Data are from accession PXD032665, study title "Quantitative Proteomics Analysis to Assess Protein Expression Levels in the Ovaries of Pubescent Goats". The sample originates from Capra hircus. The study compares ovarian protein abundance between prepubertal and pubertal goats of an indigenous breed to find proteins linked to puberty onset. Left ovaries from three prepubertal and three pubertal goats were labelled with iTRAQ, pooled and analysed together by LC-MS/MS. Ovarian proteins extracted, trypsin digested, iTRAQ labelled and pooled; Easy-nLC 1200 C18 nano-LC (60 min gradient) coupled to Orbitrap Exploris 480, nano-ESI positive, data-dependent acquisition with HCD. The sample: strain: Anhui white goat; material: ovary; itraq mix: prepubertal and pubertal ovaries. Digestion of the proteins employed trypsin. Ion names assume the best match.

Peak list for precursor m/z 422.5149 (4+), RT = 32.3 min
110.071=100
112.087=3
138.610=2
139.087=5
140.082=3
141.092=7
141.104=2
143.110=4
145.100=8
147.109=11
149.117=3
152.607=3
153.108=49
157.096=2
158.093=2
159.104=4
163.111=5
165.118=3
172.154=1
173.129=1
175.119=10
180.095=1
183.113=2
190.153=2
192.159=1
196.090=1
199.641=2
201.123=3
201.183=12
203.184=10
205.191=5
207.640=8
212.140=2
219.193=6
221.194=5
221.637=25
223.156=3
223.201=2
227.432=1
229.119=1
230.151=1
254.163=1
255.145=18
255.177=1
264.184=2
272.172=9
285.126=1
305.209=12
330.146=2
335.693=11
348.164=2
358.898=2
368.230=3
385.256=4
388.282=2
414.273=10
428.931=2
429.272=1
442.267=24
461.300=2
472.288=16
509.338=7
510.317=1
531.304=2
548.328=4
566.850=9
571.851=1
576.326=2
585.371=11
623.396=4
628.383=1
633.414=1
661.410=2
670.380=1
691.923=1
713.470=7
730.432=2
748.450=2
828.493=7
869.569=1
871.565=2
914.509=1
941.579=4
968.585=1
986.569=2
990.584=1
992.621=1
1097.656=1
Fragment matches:
y1 +R 175.119
y2 +P 272.172
y3 +L 385.256
y4 +S 472.288
y5 +L 585.371
y6^2 +K(+304.21) 509.338
y7^2 +D 566.850
y8^2 +I 623.396
b1 +(+304.21)-H 442.267
b1^2 221.637
b3 +ID 670.380
b3^2 335.693
b4^3 +K(+304.21) 368.230
y1-NH3 158.093
y2-H2O 254.163
y2-NH3 255.145
b8-NH3^2 748.450
a1 414.273
internal LS-CO 173.129
internal LS-H2O 183.113
internal LS 201.123
internal ID 229.119
imm(H) 110.071
imm(R-NH3) 112.087
tag ion 305.209
Candidate: (+304.21)-HIDK(+304.21)LSLPR
Match probability: 0.99
Modified residues: an iTRAQ 8-plex tag on the N-terminus and an iTRAQ 8-plex tag on K4 | Elemental formula: C62[13C]14H131N21[15N]2O19 | Theoretical neutral mass: 1686.0402 Da | Share of listed intensity explained: 55% | Backbone bonds with an ion: 8 of 8 | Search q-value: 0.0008 | Observed mass: 1686.030 Da